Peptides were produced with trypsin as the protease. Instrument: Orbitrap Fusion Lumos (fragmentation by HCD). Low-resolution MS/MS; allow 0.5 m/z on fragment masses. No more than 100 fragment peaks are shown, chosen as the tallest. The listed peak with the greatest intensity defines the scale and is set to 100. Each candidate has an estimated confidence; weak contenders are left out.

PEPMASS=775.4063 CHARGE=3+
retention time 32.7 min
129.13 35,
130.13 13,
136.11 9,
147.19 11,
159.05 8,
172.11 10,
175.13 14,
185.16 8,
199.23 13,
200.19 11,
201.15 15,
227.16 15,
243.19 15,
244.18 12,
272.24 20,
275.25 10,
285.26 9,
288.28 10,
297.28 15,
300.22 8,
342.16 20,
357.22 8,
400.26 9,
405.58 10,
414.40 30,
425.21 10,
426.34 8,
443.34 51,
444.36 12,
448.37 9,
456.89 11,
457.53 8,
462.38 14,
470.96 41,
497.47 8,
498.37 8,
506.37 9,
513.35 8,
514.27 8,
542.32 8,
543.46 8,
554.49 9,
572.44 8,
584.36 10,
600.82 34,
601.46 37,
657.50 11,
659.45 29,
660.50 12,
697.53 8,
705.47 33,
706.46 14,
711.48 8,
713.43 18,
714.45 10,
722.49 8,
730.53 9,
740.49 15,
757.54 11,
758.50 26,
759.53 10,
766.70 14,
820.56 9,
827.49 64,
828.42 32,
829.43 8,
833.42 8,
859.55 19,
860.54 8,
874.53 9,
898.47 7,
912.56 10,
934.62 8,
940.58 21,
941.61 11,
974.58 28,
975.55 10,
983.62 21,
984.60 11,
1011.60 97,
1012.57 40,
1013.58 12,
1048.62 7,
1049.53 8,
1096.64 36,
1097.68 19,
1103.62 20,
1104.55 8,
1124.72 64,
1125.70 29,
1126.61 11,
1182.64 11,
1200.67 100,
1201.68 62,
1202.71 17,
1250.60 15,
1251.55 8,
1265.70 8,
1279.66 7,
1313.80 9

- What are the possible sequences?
  IRNEAENLALPEDTVSEPAKK
Conf.: 0.99

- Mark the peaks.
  {"y1-18": 129.13, "y1": 147.19, "y2": 275.25, "b6^2": 357.22, "b7^2": 414.40, "y4": 443.34, "y4 M+1": 444.36, "b8^2": 470.96, "b9^2": 506.37, "b4": 513.35, "y10-18^2": 543.46, "y5": 572.44, "b5": 584.36, "y11^2": 600.82, "y12^2": 657.50, "y6": 659.45, "y6 M+1": 660.50, "b6": 713.43, "b6 M+1": 714.45, "y7-18 or y14-18^2": 740.49, "y7": 758.50, "y7 M+1": 759.53, "b7": 827.49, "b7 M+1": 828.42, "b15^2": 833.42, "y8": 859.55, "y8 M+1": 860.54, "a8": 912.56, "b8": 940.58, "y9": 974.58, "y9 M+1": 975.55, "a9": 983.62, "b9": 1011.60, "b9 M+1": 1012.57, "y10": 1103.62, "y10 M+1": 1104.55, "b10": 1124.72, "b10 M+1": 1125.70, "y11": 1200.67, "y11 M+1": 1201.68, "y12": 1313.80}

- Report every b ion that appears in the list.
  b4, b5, b6, b7, b8, b9, b10 and b15.

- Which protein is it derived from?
  Laminin subunit gamma-1-like (A0A913Y7Z6), residues 1474 to 1494 (other genes whose proteins hold it: 1).

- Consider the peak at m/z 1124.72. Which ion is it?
  m/z 1124.72 is assigned as b10, that is, the first 10 residues (IRNEAENLAL), charge 1+.

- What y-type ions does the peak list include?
  y1, y2, y4, y5, y6, y7, y8, y9, y10, y11 and y12.